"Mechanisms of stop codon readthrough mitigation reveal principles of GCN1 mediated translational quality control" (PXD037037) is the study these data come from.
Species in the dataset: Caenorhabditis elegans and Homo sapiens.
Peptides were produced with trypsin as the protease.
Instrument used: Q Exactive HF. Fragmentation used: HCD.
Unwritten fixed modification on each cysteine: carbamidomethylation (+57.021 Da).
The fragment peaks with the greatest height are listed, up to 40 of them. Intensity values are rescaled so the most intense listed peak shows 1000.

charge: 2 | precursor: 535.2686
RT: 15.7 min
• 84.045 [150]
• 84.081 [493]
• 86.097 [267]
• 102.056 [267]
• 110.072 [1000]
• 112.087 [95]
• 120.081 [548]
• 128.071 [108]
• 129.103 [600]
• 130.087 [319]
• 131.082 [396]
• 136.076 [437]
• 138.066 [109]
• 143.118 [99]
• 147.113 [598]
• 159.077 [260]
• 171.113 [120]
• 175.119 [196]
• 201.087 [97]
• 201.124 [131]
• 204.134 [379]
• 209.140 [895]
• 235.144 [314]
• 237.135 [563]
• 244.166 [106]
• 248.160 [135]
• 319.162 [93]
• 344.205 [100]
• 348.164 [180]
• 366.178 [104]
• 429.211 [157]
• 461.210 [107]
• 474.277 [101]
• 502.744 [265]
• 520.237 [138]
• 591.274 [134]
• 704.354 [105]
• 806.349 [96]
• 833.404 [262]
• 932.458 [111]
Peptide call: HVEIASNDGK [99%]
Molecular formula: C44H72N14O17 | Calculated mass: 1068.5200 Da | Mass error: +2.5 ppm | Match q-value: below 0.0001 | From protein: Elongator complex protein 1 (elpc-1, Q9N595) | Organism: Caenorhabditis elegans | Precursor neutral mass: 1068.523 Da | Stretches of unproven order: H1-V2, S6-N7
Labelled peaks: imm(E-H2O) at 84.05, imm(K-NH3) at 84.08, imm(L/I) at 86.10, imm(E) at 102.06, imm(H) at 110.07, y1-H2O+ at 129.10, y1-NH3+ at 130.09, int. AS-CO at 131.08, y1+ at 147.11, int. AS at 159.08, y2+ at 204.13, a2+ at 209.14, b2+ at 237.14, y3+ at 319.16, b3-H2O+ at 348.16, b3+ at 366.18, y5+ at 520.24, y6+ at 591.27, y7+ at 704.35, y8+ at 833.40